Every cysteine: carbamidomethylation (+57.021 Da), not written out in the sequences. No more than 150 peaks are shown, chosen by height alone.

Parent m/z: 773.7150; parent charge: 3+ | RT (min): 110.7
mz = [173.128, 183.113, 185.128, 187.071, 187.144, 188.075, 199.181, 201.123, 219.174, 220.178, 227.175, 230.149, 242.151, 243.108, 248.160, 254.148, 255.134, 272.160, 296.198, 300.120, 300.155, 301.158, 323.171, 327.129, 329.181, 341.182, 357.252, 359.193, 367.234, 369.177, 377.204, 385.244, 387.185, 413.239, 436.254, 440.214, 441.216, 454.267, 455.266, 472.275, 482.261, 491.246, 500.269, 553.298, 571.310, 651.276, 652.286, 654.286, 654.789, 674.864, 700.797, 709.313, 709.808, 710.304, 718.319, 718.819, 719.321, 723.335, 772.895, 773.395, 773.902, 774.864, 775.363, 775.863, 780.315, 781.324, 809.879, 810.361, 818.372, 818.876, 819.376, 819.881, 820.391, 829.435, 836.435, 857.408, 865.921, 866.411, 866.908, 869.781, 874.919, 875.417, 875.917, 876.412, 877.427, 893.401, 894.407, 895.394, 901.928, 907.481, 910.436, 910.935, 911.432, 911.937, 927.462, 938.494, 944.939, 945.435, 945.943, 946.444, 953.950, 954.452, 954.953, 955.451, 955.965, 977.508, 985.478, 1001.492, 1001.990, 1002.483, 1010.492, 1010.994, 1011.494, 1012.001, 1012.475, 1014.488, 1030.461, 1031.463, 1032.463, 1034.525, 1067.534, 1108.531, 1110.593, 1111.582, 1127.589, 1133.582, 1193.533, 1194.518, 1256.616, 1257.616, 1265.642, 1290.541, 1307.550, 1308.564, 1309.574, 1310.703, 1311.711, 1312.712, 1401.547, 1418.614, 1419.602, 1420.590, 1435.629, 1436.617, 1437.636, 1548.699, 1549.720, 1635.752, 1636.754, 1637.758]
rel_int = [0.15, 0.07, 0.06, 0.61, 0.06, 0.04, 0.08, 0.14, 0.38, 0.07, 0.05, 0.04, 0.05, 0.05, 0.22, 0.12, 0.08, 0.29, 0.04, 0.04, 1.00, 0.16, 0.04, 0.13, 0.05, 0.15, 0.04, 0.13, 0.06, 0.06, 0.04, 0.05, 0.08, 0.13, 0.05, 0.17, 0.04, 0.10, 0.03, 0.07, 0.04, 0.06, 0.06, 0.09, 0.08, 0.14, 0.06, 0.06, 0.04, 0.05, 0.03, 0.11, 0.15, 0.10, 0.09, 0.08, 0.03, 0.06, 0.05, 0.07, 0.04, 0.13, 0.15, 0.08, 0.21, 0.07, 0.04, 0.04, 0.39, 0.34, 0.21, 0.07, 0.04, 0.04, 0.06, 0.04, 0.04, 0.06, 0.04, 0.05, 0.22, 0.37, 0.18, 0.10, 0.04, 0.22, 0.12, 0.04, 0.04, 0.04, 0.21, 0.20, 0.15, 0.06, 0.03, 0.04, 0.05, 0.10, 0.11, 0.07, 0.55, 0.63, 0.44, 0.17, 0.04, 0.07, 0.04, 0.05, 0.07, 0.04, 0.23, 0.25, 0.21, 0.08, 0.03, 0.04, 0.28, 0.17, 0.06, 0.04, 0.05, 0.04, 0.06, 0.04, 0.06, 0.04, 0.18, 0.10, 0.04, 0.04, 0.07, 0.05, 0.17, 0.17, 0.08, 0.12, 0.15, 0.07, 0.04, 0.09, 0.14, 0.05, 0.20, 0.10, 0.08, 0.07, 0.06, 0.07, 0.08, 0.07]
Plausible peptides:
* DALLSALSIQNYHLECNETK (99%)
Mods: only the fixed ones
Elemental formula: C99H159N27O35S
Intensity explained: 74%
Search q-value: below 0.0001
Observed mass: 2318.123 Da
Residues whose order the peaks leave open: D1-A2, T19-K20
Peak labels: 173.128 int(LS-CO), 183.113 int(LS-H2O), 185.128 int(AL), 187.071 b2, 188.075 b2 M+1, 199.181 int(LL-CO), 201.123 int(LS), 227.175 int(LL), 230.149 y2-H2O, 242.151 int(IQ), 243.108 int(QN), 248.160 y2, 272.160 a3, 300.155 b3, 301.158 b3 M+1, 329.181 int(SIQ), 359.193 y3-H2O, 377.204 y3, 385.244 a4, 413.239 b4, 472.275 a5, 482.261 b5-H2O, 491.246 y4, 500.269 b5, 553.298 b6-H2O, 571.310 b6, 651.276 y5, 652.286 y5 M+1, 654.286 y10++, 654.789 y10++ M+1, 709.313 y11-H2O++, 709.808 y11-NH3++, 710.304 y11-NH3++ M+1, 718.319 y11++, 718.819 y11++ M+1, 719.321 y11++ M+2, 780.315 y6, 781.324 y6 M+1, 818.372 y13++, 818.876 y13++ M+1, 819.376 y13++ M+2, 819.881 y13++ M+3, 865.921 y14-H2O++, 866.411 y14-NH3++, 866.908 y14-NH3++ M+1, 874.919 y14++, 875.417 y14++ M+1, 875.917 y14++ M+2, 876.412 y14++ M+3, 893.401 y7, 894.407 y7 M+1, 901.928 y15-NH3++, 910.436 y15++, 910.935 y15++ M+1, 911.432 y15++ M+2, 911.937 y15++ M+3, 944.939 y16-H2O++, 945.435 y16-NH3++, 945.943 y16-NH3++ M+1, 946.444 y16-NH3++ M+2, 953.950 y16++, 954.452 y16++ M+1, 954.953 y16++ M+2, 955.451 y16++ M+3, 1001.492 y17-H2O++, 1001.990 y17-H2O++ M+1, 1002.483 y17-H2O++ M+2, 1010.492 y17++, 1010.994 y17++ M+1, 1011.494 y17++ M+2, 1012.001 y17++ M+3, 1030.461 y8, 1031.463 y8 M+1, 1032.463 y8 M+2, 1193.533 y9, 1290.541 y10-NH3, 1307.550 y10, 1308.564 y10 M+1, 1309.574 y10 M+2, 1418.614 y11-NH3, 1435.629 y11, 1548.699 y12, 1635.752 y13, 1636.754 y13 M+1, 1637.758 y13 M+2

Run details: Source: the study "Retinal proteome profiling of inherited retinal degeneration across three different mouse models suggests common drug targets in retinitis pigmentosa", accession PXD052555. The sample originates from Mus musculus. Protease: trypsin. Instrument = Q Exactive; fragmentation = HCD.